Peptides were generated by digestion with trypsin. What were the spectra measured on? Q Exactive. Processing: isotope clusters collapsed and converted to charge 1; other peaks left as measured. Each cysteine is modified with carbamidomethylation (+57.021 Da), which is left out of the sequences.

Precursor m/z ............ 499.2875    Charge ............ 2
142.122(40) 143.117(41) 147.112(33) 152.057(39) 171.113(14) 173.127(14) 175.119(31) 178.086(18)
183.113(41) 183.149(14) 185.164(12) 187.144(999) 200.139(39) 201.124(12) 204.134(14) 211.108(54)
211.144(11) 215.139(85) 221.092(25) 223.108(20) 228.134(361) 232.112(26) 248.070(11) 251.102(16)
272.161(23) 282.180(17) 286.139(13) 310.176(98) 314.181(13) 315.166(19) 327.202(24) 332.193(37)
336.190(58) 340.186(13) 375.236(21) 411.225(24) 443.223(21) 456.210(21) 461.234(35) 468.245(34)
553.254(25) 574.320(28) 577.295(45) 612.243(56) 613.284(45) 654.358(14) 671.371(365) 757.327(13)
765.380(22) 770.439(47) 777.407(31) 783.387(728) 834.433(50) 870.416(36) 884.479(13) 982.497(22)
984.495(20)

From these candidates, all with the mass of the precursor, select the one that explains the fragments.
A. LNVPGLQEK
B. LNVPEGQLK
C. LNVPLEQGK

LNVPLEQGK, choice C. Match counts for b and y ions: 8 for A, 8 for B and 11 for C.

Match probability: 0.99
Assigned peaks: 147.112 = y1, 200.139 = a2, 204.134 = y2, 211.108 = b2-NH3, 228.134 = b2, 310.176 = b3-NH3, 314.181 = y3-H2O, 315.166 = y3-NH3, 327.202 = b3, 332.193 = y3, 336.190 = y6++, 340.186 = int. PLE, 443.223 = y4-H2O, 461.234 = y4, 468.245 = int. PLEQ, 574.320 = y5, 671.371 = y6, 770.439 = y7, 777.407 = b7-NH3, 834.433 = b8-NH3, 884.479 = y8